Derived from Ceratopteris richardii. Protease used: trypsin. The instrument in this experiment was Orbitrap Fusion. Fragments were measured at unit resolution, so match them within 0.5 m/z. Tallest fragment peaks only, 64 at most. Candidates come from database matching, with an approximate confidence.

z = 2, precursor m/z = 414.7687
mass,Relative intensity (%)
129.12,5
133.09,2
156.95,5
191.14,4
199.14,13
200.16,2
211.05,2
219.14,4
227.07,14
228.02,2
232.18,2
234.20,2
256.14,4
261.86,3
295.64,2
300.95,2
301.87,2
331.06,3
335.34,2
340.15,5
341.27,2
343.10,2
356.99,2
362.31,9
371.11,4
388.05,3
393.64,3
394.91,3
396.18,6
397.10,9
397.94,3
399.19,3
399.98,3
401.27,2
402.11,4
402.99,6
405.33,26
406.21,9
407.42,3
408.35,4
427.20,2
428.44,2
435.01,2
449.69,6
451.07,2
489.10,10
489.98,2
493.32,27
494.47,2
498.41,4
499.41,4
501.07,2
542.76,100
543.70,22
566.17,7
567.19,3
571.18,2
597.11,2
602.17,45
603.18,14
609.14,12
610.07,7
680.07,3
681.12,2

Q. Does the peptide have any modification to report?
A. Modifications to report: none.

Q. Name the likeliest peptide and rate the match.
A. LILSAVGR (0.98)

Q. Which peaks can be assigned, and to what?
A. y6 602.17 | y6 iso1 603.18 | b2 227.07 | a2 199.14 | y5 489.10 | b3 340.15 | y4 402.11 | y3 331.06 | y5 iso1 489.98 | b4 427.20

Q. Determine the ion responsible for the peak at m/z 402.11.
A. You are looking at y4 at m/z 402.11, which corresponds to the last 4 residues (AVGR), charge 1+.

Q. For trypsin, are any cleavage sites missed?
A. No missed cleavages.

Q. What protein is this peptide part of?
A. Pyruvate phosphate dikinase AMP/ATP-binding domain-containing protein (KP509_12G037200, A0A8T2TI61), residues 701 to 708.

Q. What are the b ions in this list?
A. b2, b3 and b4.